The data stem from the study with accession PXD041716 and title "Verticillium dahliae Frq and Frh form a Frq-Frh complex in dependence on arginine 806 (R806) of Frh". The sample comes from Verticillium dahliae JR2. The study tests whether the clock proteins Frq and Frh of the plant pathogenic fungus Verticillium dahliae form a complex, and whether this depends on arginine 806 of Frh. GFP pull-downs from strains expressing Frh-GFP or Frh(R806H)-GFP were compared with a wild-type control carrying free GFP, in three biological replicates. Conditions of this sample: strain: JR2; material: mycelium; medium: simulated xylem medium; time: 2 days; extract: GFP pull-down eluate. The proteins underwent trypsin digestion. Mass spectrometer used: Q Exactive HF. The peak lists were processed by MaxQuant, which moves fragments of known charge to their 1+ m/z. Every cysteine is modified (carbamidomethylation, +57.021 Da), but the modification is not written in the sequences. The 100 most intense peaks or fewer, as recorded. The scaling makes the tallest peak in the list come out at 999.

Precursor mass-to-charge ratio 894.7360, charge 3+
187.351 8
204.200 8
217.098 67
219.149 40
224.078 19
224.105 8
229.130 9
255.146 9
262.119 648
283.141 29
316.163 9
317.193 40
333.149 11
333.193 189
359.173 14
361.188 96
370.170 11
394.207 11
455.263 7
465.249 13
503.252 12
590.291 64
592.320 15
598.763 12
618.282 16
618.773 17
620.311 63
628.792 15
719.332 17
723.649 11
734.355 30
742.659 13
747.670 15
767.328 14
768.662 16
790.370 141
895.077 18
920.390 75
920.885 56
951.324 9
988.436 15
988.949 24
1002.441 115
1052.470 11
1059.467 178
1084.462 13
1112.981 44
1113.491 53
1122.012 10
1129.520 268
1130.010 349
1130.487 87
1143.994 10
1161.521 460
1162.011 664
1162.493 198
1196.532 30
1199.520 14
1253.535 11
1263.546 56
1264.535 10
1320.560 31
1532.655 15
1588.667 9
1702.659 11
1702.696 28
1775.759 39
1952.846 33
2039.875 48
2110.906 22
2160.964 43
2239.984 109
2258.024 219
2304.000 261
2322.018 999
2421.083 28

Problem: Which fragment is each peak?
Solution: 229.130 -> y2-NH3 | 262.119 -> b3 | 283.141 -> int. PGGA | 317.193 -> y3 | 333.193 -> a4 | 361.188 -> b4 | 370.170 -> int. PGGAS | 503.252 -> y5 | 590.291 -> y6 | 598.763 -> y12++ | 618.282 -> y13-H2O++ | 618.773 -> y13-NH3++ | 719.332 -> y7 | 790.370 -> y8 | 920.390 -> y18++ | 920.885 -> y18++ M+1 | 1002.441 -> y10 | 1052.470 -> y22-CH4SO++ | 1059.467 -> y11 | 1084.462 -> y22++ | 1112.981 -> y23++ | 1113.491 -> y23++ M+1 | 1161.521 -> y24++ | 1196.532 -> y12 | 1253.535 -> y13 | 1588.667 -> y16 | 1702.696 -> y17 | 1775.759 -> y18-CH4SO | 1952.846 -> y19 | 2039.875 -> y20 | 2110.906 -> y21 | 2160.964 -> y23-CH4SO | 2258.024 -> y24-CH4SO | 2304.000 -> y24-H2O | 2322.018 -> y24 | 2421.083 -> y25

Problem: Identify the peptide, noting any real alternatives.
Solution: GGFVPGGASLHNTM(ox)SGHGPDAESGEAAR
Estimated probability: 0.99